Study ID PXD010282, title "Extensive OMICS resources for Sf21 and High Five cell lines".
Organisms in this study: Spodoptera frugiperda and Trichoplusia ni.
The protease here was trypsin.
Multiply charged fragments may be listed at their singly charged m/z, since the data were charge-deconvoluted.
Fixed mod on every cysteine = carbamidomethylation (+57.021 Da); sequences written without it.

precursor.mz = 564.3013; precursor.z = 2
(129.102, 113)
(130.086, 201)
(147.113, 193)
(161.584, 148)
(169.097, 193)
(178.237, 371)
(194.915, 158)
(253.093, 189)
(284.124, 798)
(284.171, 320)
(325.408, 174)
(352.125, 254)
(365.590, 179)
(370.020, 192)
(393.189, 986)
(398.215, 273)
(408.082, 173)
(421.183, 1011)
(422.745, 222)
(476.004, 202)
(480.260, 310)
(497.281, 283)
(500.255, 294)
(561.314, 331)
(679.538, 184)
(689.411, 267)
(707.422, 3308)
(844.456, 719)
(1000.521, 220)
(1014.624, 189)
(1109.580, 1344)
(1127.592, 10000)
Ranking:
  PADHPLVGGHK (confidence 0.99)
Modifications: none
Chemical formula: C50H78N16O14
Monoisotopic mass: 1126.5883 Da
Error: -0.3 ppm
Bond coverage: 7 of 10
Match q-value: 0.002
Specificity: one end was not made by the enzyme
Fragment matches: prec = 1127.592, y7 = 707.422, b4 = 421.183, a4 = 393.189, b3 = 284.124, int. PLVGGH = 561.314, y2 = 284.171, y9(2+) = 480.260, y5 = 497.281, y4 = 398.215, y8(2+) = 422.745, y1-17 = 130.086, y1 = 147.113, b2 = 169.097, y1-18 = 129.102